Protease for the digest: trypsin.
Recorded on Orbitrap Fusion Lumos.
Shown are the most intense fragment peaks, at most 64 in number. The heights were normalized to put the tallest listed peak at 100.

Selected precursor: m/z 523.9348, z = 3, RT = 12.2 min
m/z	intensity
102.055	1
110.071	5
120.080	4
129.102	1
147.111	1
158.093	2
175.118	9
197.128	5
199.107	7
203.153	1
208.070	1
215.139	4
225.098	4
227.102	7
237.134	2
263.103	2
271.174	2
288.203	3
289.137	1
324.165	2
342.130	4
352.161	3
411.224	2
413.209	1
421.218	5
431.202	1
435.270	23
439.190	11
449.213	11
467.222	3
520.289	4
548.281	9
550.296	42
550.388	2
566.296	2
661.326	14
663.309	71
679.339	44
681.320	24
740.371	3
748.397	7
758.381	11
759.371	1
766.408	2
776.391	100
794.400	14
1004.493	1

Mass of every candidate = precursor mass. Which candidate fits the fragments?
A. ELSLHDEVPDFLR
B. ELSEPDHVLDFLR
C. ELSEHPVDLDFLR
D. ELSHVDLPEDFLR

Option D, ELSHVDLPEDFLR.

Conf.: 99%
Fragment assignments: {"102.055": "a1", "110.071": "Imm-H", "120.080": "Imm-F", "158.093": "y1-NH3", "175.118": "y1", "199.107": "int(PE-CO)", "215.139": "a2", "225.098": "int(SH)", "227.102": "int(PE)", "237.134": "int(HV)", "263.103": "int(DF)", "271.174": "y2-NH3", "288.203": "y2", "324.165": "int(SHV)", "342.130": "int(PED)", "352.161": "int(HVD)", "435.270": "y3", "439.190": "int(SHVD)", "449.213": "b4-H2O", "467.222": "b4", "548.281": "b5-H2O", "550.296": "y4", "566.296": "b5", "661.326": "y5-H2O", "663.309": "b6-H2O", "679.339": "y5", "681.320": "b6", "758.381": "y6-H2O", "759.371": "y6-NH3", "766.408": "a7", "776.391": "y6", "794.400": "b7", "1004.493": "y8"}